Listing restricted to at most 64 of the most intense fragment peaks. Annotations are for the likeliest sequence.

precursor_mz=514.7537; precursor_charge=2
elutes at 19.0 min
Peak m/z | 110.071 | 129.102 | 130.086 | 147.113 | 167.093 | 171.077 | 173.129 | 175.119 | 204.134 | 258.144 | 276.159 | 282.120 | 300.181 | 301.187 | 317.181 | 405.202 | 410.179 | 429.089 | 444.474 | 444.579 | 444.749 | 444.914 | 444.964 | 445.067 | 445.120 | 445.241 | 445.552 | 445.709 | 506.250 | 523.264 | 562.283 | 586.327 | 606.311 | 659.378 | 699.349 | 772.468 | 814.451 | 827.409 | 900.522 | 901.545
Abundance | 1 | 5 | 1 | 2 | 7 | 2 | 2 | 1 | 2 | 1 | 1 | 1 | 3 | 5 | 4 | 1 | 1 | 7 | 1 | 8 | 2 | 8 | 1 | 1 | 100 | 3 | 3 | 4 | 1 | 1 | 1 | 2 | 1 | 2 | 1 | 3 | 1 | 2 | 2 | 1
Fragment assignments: 147.11 y1 +K | 276.16 y2 +E | 405.20 y3 +E | 506.25 y4 +T | 282.12 b2 +[+57.0215]-HS | 410.18 b3 +Q | 523.26 b4 +L | 129.10 y1-H2O | 130.09 y1-NH3 | 258.14 y2-H2O | 167.09 a1 | 110.07 immonium H
Leading candidate: [+57.0215]-HSQLTEEK, 30%; alternatively H[+57.0215]SQLTEEK, 5%
Neutral mass: 1027.493 Da

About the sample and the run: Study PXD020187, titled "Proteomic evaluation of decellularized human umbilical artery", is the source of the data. Derived from Homo sapiens. Sample details: material: umbilical artery; treatment: native (not decellularized). The proteins had been digested by trypsin. MS instrument: LTQ | fragmentation: HCD.